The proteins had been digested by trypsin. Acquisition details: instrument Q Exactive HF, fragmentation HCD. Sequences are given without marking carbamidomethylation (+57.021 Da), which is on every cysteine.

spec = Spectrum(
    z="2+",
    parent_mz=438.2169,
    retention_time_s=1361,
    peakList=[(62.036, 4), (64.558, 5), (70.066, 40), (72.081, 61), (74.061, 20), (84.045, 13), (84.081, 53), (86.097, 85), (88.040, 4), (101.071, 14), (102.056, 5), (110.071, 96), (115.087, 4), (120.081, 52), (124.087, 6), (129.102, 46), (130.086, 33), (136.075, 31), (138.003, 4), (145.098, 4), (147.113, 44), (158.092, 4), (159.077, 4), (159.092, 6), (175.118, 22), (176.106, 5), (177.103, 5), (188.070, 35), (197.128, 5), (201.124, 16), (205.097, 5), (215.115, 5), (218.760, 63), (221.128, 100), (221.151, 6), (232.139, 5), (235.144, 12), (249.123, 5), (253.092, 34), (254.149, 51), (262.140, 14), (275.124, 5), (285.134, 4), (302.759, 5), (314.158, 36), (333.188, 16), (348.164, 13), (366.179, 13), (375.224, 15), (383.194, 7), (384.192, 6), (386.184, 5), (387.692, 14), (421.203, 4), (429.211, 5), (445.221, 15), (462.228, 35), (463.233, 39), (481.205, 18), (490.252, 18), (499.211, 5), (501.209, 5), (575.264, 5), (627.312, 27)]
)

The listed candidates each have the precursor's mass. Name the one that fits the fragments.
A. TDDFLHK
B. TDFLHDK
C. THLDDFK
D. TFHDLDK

Final answer: D, TFHDLDK. Matching the b and y ions to the spectrum gives 2 for A, 3 for B, 2 for C and 10 for D.

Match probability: 99%
What each peak is:
221.128	a2
110.071	Imm-H
86.097	Imm-L/I
84.081	Imm-K-NH3
120.081	Imm-F
129.102	y1-H2O
147.113	y1
314.158	y5²⁺
253.092	internal-HD
130.086	y1-NH3
627.312	y5
74.061	a1
481.205	internal-HDLD
490.252	y4
375.224	y3
387.692	y6²⁺
262.140	y2
366.179	internal-HDL
429.211	parent-H2O²⁺
249.123	b2
501.209	b4
386.184	b3
88.040	Imm-D
285.134	internal-FH